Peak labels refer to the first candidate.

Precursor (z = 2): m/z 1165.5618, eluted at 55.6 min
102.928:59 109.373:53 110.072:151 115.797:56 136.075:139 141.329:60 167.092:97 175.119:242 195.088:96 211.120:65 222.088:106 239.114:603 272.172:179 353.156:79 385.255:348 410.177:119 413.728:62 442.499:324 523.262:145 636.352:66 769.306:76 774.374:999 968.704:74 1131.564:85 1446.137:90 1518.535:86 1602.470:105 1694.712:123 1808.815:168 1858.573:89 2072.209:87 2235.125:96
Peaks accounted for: 175.119 [y1 +R] | 272.172 [y2 +P] | 385.255 [y3 +I] | 239.114 [b2 +TH] | 353.156 [b3 +N] | 410.177 [b4 +G] | 523.262 [b5 +I] | 636.352 [b6 +L] | 774.374 [y6-H2O] | 211.120 [a2] | 110.072 [immonium H] | 136.075 [immonium Y]
Rank 1: THNGILVQDTSWEGYEDIPR (probable)
Mods: none
Explained intensity: 61%
Bonds covered: 8 of 19
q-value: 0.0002
Source protein: Diaminopropionate ammonia-lyase (ygeX, A0A0B7GRS5)
Residues: 182-201
Neutral mass: 2329.109 Da
Residues whose order the peaks leave open: T1-H2, V7-D17

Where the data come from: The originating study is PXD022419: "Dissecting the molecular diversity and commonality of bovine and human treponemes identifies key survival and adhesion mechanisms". Experimental condition: material: cell pellet. The protein sample was treated with trypsin for digestion. The instrument in this experiment was Q Exactive.